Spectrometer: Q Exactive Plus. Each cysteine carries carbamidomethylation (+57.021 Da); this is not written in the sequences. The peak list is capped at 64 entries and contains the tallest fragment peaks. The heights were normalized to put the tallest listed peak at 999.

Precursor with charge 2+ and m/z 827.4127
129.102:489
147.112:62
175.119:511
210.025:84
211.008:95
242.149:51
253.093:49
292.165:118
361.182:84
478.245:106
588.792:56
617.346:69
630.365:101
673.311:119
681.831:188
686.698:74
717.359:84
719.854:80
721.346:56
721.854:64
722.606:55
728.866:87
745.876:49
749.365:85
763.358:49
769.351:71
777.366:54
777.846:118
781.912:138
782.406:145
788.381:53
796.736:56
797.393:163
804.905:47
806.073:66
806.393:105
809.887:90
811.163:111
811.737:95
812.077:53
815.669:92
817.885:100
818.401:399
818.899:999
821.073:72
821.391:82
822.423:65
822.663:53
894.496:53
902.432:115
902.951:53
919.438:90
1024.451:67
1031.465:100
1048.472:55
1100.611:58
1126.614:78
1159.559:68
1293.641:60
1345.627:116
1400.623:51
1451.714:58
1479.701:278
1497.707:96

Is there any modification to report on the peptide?
None.

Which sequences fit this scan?
YKWKECELRGER 0.99

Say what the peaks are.
175.119  y(1)
361.182  y(3)
630.365  y(5)
919.438  y(7)
1048.472  y(8)
588.792  y(9)++
681.831  y(10)++
745.876  y(11)++
292.165  b(2)
478.245  b(3)
1024.451  b(7)
1293.641  b(9)
1479.701  b(11)
1159.559  y(9)-NH3
1345.627  y(10)-NH3
1451.714  a(11)
818.401  parent-H2O++
818.899  parent-NH3++

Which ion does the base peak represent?
For m/z 818.899, the assignment is parent-NH3++: the whole peptide after loss of ammonia.

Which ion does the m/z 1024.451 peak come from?
Identity of m/z 1024.451: b(7) - the first 7 residues (YKWKECE), charge 1+.

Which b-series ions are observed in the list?
b2, b3, b7, b9 and b11.